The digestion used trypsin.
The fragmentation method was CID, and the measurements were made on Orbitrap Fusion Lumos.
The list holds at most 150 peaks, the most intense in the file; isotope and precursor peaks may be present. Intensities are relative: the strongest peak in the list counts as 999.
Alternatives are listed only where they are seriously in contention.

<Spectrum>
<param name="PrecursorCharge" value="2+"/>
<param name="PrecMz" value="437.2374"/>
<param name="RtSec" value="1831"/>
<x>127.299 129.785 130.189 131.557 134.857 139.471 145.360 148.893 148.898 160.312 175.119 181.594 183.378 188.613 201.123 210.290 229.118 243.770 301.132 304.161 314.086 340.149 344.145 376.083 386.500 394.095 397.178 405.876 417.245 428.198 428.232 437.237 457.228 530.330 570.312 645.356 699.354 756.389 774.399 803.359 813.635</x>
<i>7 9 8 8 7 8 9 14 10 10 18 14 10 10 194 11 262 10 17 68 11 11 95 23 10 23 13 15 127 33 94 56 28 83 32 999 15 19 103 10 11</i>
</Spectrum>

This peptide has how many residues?
Residues: 7.

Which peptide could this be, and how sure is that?
VEDLLER, probability 0.99

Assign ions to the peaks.
175.119 y(1) | 201.123 a(2) | 229.118 b(2) | 304.161 y(2) | 344.145 b(3) | 417.245 y(3) | 428.232 precursor-H2O²⁺ | 437.237 precursor²⁺ | 457.228 b(4) | 530.330 y(4) | 570.312 b(5) | 645.356 y(5) | 699.354 b(6) | 756.389 y(6)-H2O | 774.399 y(6)

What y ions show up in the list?
y1, y2, y3, y4, y5 and y6.

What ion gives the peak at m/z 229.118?
Ion b(2) is the peak at m/z 229.118: the first 2 residues (VE), charge 1+.